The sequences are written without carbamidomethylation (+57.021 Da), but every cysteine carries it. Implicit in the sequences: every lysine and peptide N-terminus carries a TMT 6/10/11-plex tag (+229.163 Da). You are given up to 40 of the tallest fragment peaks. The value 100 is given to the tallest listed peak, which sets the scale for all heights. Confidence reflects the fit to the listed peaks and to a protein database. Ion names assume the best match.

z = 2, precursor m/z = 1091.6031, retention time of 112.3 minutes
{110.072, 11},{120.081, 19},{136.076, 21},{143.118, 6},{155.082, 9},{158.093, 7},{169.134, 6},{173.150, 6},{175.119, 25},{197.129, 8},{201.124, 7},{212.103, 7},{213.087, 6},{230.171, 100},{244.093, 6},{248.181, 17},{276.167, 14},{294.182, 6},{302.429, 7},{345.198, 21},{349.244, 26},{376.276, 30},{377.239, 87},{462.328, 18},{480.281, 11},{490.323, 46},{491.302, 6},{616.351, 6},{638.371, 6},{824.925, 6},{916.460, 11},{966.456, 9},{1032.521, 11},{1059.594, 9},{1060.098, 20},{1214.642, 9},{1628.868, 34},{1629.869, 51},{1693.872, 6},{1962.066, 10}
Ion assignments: 120.081 = Imm-F; 158.093 = y1-NH3; 175.119 = y1; 230.171 = intact tag; 276.167 = y2; 349.244 = a1; 377.239 = b1; 462.328 = a2; 490.323 = b2; 1059.594 = parent-CH4SO^2; 1060.098 = parent-CH4SO^2 isotope; 1214.642 = y12-CH4SO; 1628.868 = y16-CH4SO; 1629.869 = y16-CH4SO isotope
Interpretation: FIPGFISGIVGM[+15.9949]AIEETR, 60%; alternatively something else, 40%

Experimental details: The sample under study is from Synechococcus elongatus PCC 7942 = FACHB-805. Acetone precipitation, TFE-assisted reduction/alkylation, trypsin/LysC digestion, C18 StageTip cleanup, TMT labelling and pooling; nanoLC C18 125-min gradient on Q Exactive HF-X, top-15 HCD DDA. Experimental condition: strain: PCC 7942; method: TMT labelling, nanoLC-MS/MS Q Exactive HF-X, HCD DDA; mixed conditions: uninduced, 2 h induced, 4 h induced degron system (3 replicates each). The proteins were cleaved with trypsin.